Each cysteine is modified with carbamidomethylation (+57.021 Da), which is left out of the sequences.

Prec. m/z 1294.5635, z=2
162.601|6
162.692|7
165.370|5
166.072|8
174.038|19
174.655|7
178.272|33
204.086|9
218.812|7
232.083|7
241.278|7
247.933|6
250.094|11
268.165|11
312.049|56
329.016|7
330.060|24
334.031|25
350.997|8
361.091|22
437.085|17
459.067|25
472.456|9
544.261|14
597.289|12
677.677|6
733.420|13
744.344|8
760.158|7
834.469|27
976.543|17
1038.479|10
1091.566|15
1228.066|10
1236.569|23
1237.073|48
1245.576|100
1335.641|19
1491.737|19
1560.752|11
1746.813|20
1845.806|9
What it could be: no confident match
Observed mass: 2587.112 Da

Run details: Species in the dataset: Saccharomyces cerevisiae and Homo sapiens. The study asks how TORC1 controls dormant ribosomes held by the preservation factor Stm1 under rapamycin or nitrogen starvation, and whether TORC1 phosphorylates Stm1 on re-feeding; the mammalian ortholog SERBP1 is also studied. Sample details: extract: phosphopeptides (Fe(III)-IMAC enrichment). Which instrument? Orbitrap Fusion Lumos.